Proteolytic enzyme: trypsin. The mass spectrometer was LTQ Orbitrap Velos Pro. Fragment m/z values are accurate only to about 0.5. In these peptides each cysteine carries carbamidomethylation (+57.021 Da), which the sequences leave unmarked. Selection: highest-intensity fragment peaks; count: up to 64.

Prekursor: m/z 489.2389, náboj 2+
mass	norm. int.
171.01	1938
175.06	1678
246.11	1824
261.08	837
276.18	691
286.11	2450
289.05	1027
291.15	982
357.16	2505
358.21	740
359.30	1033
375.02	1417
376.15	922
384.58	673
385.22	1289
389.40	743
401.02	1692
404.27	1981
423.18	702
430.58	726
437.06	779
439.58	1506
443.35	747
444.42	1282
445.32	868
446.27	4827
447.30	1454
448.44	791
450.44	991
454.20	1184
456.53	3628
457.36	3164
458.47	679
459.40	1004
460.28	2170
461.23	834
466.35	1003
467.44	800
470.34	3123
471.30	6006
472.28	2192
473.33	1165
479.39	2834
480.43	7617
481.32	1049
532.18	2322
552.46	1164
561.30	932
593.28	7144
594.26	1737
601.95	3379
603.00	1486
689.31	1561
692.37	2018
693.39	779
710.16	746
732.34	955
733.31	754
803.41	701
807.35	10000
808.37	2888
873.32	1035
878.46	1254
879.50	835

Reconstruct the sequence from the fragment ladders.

The precursor is at m/z 489.2389, its charge is 2+, and its neutral mass is 976.463 Da.

Starting from water plus a proton (19.018), the y series reads from the C-terminus:
y1 175.06: +156.04 = R
y2 246.11: +71.05 = A
y3 375.02: +128.91 = E
y4 446.27: +71.25 = A
y5 593.28: +147.01 = a gap consistent with F, or M(+15.99)
y6 692.37: +99.09 = V
y7 807.35: +114.98 = D
y8 878.46: +71.11 = A
The last y ion falls 99.01 short of MH+, which corresponds to V

b ladder (N-terminus first), start = proton (1.007):
b2 171.01: +170.00 = perhaps A + V, or G + L/I (order unknown)
b3 286.11: +115.10 = D
b4 385.22: +99.11 = V
b5 532.18: +146.96 = a gap consistent with F, or M(+15.99)
b7 732.34: +200.16 = perhaps A + E, or L/I + S, or T + V (order unknown)
b8 803.41: +71.07 = A
From: last b ion; to: whole peptide (MH+ - H2O); difference: 156.05 = R

Reading, N- to C-terminus: VADV<146.96>AEAR (unresolved stretches are given as masses).

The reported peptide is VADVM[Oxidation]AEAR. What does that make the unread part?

The gap of 146.96 is M[Oxidation], calculated 147.035.
Calculated mass 976.465 Da; observed 976.463 Da.

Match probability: 0.99
Labelled peaks:
175.06: y1
246.11: y2
375.02: y3
446.27: y4
593.28: y5
692.37: y6
807.35: y7
404.27: y7(2+)
878.46: y8
171.01: b2
286.11: b3
385.22: b4
532.18: b5
732.34: b7
803.41: b8
357.16: y3-H2O or a4
480.43: parent-H2O(2+)
447.30: y4 13C
594.26: y5 13C
693.39: y6 13C
808.37: y7 13C
879.50: y8 13C